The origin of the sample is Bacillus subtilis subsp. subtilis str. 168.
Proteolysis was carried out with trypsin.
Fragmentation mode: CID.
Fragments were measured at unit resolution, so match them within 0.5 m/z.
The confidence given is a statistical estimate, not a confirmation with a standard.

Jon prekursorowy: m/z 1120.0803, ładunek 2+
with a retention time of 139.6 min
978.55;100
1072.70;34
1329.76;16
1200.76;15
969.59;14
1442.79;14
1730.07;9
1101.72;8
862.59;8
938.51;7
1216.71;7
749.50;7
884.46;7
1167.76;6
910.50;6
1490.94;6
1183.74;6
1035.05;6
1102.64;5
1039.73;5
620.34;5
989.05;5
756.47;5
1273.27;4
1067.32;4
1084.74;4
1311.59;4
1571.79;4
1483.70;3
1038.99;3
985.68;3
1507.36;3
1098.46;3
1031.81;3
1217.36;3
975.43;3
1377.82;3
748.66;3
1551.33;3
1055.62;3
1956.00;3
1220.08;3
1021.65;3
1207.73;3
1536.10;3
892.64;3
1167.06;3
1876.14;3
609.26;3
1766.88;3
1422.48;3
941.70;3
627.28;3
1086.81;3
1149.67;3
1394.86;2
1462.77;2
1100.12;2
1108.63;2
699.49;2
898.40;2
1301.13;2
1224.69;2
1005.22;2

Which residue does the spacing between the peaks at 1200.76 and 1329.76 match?
Delta = 129.00; match: glutamate (E) (residue mass 129.04).

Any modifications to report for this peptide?
No, none.

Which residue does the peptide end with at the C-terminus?
K, lysine.

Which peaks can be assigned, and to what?
620.34 (y4+), 749.50 (y5+), 862.59 (y6+), 1072.70 (y8+), 1200.76 (y9+), 1329.76 (y10+), 1442.79 (y11+), 1730.07 (y14+), 1956.00 (y16+), 978.55 (y16++), 910.50 (b9+), 1039.73 (b10+), 1167.76 (b11+), 1377.82 (b13+), 1490.94 (b14+), 1055.62 (y8-NH3+), 1183.74 (y9-NH3+), 969.59 (y16-H2O++), 892.64 (b9-H2O+), 1021.65 (b10-H2O+), 1149.67 (b11-H2O+)

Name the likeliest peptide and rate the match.
LGIPEGTELEQPIIEFYYK
Reliability: 99%

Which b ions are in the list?
b9, b10, b11, b13 and b14.

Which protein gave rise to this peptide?
Phosphoribosylaminoimidazole-succinocarboxamide synthase (purC, P12046), residues 107 to 125.